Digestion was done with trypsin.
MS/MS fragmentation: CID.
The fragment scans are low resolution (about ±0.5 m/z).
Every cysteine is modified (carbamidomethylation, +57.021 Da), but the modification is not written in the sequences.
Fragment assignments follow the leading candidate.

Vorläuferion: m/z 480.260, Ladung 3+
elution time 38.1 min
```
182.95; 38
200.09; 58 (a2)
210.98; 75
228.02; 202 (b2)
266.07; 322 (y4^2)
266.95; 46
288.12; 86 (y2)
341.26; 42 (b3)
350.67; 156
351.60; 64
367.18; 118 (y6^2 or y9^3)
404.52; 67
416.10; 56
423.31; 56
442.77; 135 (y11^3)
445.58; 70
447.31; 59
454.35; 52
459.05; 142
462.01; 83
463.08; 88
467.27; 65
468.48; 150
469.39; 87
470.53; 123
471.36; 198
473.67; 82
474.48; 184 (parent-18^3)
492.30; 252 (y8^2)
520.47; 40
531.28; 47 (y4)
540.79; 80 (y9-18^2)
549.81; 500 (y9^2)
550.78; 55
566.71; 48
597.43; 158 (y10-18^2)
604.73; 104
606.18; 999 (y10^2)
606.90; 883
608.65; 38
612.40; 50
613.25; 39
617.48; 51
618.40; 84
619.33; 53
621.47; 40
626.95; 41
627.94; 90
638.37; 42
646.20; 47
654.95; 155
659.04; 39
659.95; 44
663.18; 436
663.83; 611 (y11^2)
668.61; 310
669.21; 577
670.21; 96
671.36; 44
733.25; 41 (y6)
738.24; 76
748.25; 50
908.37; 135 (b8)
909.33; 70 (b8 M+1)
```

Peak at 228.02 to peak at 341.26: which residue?
gap=113.24; residue=leucine or isoleucine (L/I); residue mass=113.08

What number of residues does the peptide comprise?
Residue count: 12.

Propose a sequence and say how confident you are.
1. LNIDHLSDDKLR (prob. 99%)